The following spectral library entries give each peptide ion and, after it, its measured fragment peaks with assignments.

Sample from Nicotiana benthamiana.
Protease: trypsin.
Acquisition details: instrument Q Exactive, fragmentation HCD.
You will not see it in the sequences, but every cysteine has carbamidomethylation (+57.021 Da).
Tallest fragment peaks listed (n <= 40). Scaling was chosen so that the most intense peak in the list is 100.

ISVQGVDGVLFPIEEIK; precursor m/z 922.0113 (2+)
1) pico 728.417 intens. 100 (y6)
2) pico 1259.686 intens. 72 (y11)
3) pico 1415.776 intens. 64 (y13)
4) pico 988.570 intens. 53 (y8)
5) pico 875.487 intens. 48 (y7)
6) pico 1144.662 intens. 38 (y10)
7) pico 201.123 intens. 29 (b2)
8) pico 1226.695 intens. 26
9) pico 228.134 intens. 25 (internal VQ)
10) pico 537.076 intens. 25
11) pico 282.180 intens. 23 (b3-H2O)
12) pico 469.233 intens. 18
13) pico 285.156 intens. 17 (internal VQG)
14) pico 1025.617 intens. 17
15) pico 211.144 intens. 16 (internal PI)
16) pico 518.284 intens. 16 (y4)
17) pico 354.177 intens. 14
18) pico 317.219 intens. 14
19) pico 1358.760 intens. 14 (y12)
20) pico 453.246 intens. 13
21) pico 1187.591 intens. 13
22) pico 1526.806 intens. 13 (y14-NH3)
23) pico 183.149 intens. 13 (internal PI-CO)
24) pico 272.161 intens. 12
25) pico 738.382 intens. 12 (b8-H2O)
26) pico 260.197 intens. 12 (y2)
27) pico 1339.780 intens. 12
28) pico 903.468 intens. 11
29) pico 1254.583 intens. 11
30) pico 1183.553 intens. 11
31) pico 183.113 intens. 11 (b2-H2O)
32) pico 1131.553 intens. 11
33) pico 315.167 intens. 11 (internal SVQ)
34) pico 173.128 intens. 11 (a2)
35) pico 175.119 intens. 11
36) pico 1286.671 intens. 11
37) pico 485.273 intens. 10 (b5)
38) pico 974.497 intens. 10
39) pico 372.185 intens. 10 (internal SVQG)
40) pico 400.181 intens. 10 (internal QGVD)
P(correct): 99%

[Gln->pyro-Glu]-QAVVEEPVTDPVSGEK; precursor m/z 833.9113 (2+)
1) pico 1028.524 intens. 100 (y10)
2) pico 616.330 intens. 53 (y6)
3) pico 381.213 intens. 35 (b4)
4) pico 229.118 intens. 31 (internal VE)
5) pico 353.218 intens. 30 (a4)
6) pico 282.144 intens. 17 (b3)
7) pico 1157.559 intens. 16 (y11)
8) pico 1286.611 intens. 16 (y12)
9) pico 358.160 intens. 15 (internal VEE)
10) pico 259.091 intens. 15 (internal EE)
11) pico 510.255 intens. 13 (b5)
12) pico 514.765 intens. 12 (y10++)
13) pico 731.356 intens. 9 (y7)
14) pico 1006.479 intens. 8
15) pico 420.209 intens. 7 (y4)
16) pico 1139.560 intens. 7 (y11-H2O)
17) pico 733.384 intens. 7
18) pico 201.123 intens. 6 (internal VT)
19) pico 1074.575 intens. 6
20) pico 919.481 intens. 6
21) pico 413.203 intens. 6 (internal PVTD)
22) pico 254.150 intens. 6 (a3)
23) pico 1094.525 intens. 6
24) pico 878.405 intens. 5
25) pico 169.133 intens. 5 (internal PV-CO)
26) pico 918.492 intens. 5
27) pico 241.081 intens. 5 (internal EE-H2O)
28) pico 263.069 intens. 4
29) pico 175.118 intens. 4
30) pico 1268.602 intens. 4 (y12-H2O)
31) pico 371.156 intens. 4
32) pico 197.128 intens. 4 (internal PV)
33) pico 931.476 intens. 4 (y9)
34) pico 328.187 intens. 4 (internal VVE)
35) pico 520.272 intens. 4
36) pico 560.283 intens. 4
37) pico 704.397 intens. 4
38) pico 392.113 intens. 4
39) pico 1276.637 intens. 4
40) pico 333.179 intens. 3 (y3)
P(correct): 99%